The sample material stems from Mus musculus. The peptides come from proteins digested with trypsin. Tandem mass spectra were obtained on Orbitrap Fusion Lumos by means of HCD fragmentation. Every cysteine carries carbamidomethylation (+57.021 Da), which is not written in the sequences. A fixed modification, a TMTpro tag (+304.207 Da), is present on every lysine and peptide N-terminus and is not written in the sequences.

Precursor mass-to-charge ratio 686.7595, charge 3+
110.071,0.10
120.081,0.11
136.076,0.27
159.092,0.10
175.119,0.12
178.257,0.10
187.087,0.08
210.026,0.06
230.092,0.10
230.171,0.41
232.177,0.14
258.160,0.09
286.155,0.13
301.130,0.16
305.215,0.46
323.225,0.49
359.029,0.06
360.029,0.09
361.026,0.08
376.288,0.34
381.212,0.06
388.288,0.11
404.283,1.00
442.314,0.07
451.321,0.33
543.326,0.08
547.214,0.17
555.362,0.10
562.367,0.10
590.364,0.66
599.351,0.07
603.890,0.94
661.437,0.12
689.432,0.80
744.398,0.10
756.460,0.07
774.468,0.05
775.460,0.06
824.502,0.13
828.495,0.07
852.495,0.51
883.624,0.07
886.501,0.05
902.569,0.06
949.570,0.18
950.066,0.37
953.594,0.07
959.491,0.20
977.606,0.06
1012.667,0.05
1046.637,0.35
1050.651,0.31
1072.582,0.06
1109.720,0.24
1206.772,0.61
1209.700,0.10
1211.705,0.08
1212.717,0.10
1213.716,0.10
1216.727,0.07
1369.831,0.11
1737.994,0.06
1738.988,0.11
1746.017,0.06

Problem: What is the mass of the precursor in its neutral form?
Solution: Taking the proton mass 1.00728 off the m/z and then multiplying by 3 gives 2057.257 Da.

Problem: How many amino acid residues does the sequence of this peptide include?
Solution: 9 residues long.

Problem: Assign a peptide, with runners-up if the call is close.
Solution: VWVYPPEKK
Posterior probability: 0.99

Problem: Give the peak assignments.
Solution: 136.076 -> Imm-Y; 159.092 -> Imm-W; 258.160 -> internal-WV-CO; 286.155 -> internal-WV; 305.215 -> tag ion; 376.288 -> a1; 404.283 -> b1; 442.314 -> y2 2+; 451.321 -> y1; 555.362 -> y4 2+; 562.367 -> a2; 590.364 -> b2; 603.890 -> y5 2+; 661.437 -> a3; 689.432 -> b3; 756.460 -> internal-PPEK; 824.502 -> a4; 852.495 -> b4; 883.624 -> y2; 1012.667 -> y3; 1109.720 -> y4; 1206.772 -> y5; 1369.831 -> y6

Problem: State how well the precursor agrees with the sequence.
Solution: The calculated m/z comes out at 686.7571, for an error of +3.5 ppm.